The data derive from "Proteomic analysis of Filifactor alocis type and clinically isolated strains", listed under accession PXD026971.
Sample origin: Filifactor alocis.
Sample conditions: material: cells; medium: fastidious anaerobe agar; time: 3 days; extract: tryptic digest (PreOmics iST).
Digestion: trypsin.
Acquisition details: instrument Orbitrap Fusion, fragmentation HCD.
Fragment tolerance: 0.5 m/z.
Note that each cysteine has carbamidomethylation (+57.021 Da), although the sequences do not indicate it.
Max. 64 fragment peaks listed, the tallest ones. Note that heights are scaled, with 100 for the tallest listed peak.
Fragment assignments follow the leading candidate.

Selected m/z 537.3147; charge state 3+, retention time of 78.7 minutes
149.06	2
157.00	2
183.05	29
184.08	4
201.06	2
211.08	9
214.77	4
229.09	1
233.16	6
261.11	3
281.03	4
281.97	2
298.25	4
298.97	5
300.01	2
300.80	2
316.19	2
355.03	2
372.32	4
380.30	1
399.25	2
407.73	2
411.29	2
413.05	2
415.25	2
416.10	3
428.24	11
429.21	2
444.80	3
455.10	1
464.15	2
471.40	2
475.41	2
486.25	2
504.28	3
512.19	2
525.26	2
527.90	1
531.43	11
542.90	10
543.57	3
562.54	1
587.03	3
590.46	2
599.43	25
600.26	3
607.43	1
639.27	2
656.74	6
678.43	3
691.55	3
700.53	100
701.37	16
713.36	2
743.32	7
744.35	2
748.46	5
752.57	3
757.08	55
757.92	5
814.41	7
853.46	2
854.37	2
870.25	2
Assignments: 428.24 is y3, 542.90 is y9++, 599.43 is y10++, 700.53 is y12++, 757.08 is y13++, 211.08 is b2, 298.25 is b3, 411.29 is y3-NH3, 183.05 is a2, 531.43 is parent-H2O+++, 429.21 is y3 isotope
Ranked matches:
1. PLSDLTLTILDRPR: 99%
PTMs: none; Calculated monoisotopic mass: 1608.9199 Da; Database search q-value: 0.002; Protein's organism: Filifactor alocis; Order not fixed by the main ion series: T6-D11, R12-R14